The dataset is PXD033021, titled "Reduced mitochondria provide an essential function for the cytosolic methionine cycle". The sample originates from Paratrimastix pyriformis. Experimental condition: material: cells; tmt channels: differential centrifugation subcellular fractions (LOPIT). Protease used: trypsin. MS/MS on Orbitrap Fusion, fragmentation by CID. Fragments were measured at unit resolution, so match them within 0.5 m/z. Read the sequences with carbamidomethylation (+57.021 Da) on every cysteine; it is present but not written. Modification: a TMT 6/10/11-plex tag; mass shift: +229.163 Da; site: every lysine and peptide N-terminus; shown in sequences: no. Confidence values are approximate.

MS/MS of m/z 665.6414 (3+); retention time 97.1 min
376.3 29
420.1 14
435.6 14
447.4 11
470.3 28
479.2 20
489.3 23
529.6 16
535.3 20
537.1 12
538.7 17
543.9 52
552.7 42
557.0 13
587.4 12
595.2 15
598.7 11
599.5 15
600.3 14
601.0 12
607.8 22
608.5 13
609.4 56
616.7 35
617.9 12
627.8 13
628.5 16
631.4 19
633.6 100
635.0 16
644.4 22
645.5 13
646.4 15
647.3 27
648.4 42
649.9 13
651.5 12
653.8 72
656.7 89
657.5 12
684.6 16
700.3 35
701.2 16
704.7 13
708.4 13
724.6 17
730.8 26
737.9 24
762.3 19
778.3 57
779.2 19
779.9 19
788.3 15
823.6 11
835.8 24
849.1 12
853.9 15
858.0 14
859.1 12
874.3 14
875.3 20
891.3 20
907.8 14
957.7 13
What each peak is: 420.1 is y3+ | 778.3 is y6+ | 891.3 is y7+ | 656.7 is y11++ | 552.7 is b7++ | 609.4 is b8++ | 730.8 is b10++ | 788.3 is b11++ | 853.9 is b12++ | 543.9 is b7-H2O++ | 535.3 is y4+ or b2-H2O+ | 779.2 is y6+ isotope
Shortlist: {"HWMEGSFLNEDMNR": "firm"}
PTMs: only the fixed ones
Theoretical neutral mass: 1993.8978 Da
Share of listed intensity explained: 29%
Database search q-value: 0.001
Organism: Paratrimastix pyriformis